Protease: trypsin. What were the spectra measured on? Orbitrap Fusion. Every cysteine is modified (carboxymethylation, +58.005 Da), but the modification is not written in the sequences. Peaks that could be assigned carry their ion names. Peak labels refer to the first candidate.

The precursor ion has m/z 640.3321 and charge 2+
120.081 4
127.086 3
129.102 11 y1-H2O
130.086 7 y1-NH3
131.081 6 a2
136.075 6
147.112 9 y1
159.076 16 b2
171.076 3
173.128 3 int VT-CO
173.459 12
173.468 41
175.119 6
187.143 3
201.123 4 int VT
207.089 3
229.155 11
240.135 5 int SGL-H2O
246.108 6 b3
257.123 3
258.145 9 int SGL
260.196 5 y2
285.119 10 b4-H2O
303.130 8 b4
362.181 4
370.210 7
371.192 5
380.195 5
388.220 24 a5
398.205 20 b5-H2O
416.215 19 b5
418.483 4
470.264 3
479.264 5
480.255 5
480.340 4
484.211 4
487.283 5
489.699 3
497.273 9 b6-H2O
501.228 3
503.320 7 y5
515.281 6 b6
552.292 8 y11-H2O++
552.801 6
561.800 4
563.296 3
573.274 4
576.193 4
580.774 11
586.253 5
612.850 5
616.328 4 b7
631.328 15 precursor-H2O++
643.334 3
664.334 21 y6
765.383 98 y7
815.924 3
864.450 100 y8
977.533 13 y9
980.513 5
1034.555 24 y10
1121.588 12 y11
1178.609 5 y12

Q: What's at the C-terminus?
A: Lysine (K).

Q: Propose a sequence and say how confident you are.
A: TGSGLVTCGSVLK
Match confidence: 0.99

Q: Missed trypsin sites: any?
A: No.

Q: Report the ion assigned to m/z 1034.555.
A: At m/z 1034.555: y10, corresponding to the last 10 residues (GLVTCGSVLK), charge 1+.

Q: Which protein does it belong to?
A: Stromal cell derived factor 2 like 1 (SDF2L1, F1RKZ7), residues 31 to 43.

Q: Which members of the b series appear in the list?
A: b2, b3, b4, b5, b6 and b7.